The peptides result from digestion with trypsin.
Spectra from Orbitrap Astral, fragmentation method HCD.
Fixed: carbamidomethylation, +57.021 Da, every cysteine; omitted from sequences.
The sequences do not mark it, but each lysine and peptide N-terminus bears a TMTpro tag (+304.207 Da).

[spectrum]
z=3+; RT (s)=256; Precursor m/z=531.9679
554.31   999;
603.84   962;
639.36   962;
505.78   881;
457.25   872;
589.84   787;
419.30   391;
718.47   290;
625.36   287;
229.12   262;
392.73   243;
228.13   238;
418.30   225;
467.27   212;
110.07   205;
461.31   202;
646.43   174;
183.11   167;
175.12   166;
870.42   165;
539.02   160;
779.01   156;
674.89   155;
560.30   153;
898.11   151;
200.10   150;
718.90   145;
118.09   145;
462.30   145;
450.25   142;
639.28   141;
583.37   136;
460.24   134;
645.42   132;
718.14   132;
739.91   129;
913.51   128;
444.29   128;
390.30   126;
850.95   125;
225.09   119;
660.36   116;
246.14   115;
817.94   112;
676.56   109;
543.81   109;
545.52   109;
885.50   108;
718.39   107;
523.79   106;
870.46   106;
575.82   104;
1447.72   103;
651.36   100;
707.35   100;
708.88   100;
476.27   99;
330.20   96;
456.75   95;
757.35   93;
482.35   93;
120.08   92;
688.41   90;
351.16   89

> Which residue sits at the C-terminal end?
Valine (V)

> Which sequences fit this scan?
1) RPPEEPPVAAQV (confidence 0.99)

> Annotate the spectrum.
m/z 554.31: b_7++
m/z 603.84: b_8++
m/z 639.36: b_9++
m/z 505.78: b_6++
m/z 457.25: b_5++
m/z 229.12: y_2-NH3
m/z 392.73: b_4++
m/z 228.13: y_2-H2O
m/z 461.31: b_1
m/z 674.89: b_10++
m/z 200.10: int(AQ)
m/z 118.09: y_1
m/z 913.51: b_5
m/z 246.14: y_2
m/z 885.50: a_5

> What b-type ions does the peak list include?
b1, b4, b5, b6, b7, b8, b9 and b10.

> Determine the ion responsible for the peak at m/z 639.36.
m/z 639.36, ion b_9++, the first 9 residues (RPPEEPPVA), charge 2+.

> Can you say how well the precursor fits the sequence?
Error in ppm: -1.8 (calculated m/z 531.9688).

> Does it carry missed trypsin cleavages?
No missed sites.